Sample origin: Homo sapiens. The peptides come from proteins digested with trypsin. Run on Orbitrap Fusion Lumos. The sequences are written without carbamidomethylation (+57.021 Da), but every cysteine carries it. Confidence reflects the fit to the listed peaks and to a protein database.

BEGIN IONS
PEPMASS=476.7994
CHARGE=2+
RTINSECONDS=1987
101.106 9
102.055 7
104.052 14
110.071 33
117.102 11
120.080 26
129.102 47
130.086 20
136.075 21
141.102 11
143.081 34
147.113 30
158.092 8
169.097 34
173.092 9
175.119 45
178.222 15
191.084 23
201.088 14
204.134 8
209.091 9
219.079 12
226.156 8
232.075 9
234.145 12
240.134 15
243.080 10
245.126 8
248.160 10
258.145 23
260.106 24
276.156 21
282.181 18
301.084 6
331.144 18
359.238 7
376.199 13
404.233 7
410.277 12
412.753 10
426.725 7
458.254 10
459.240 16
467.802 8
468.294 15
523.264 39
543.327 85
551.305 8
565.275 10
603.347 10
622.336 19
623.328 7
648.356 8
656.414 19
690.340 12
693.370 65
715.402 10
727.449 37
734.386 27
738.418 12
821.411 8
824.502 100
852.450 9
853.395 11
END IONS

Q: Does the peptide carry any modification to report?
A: Modifications to report: none.

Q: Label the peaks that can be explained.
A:
175.119 → y1+
543.327 → y5+
656.414 → y6+
727.449 → y7+
824.502 → y8+
412.753 → y8++
226.156 → b2+
410.277 → b4+
158.092 → y1-NH3+
245.126 → y2-NH3+
101.106 → a1+
467.802 → precursor-H2O++
468.294 → precursor-NH3++
282.181 → internal PAL

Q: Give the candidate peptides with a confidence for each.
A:
* KPALPALSR, probability 0.99
Likely also present: VCAVFGGSR, charge 2, m/z 476.74; its peaks: b2+ 260.106, b3+ 331.144, y5+ 523.264, y6+ 622.336, y7+ 693.370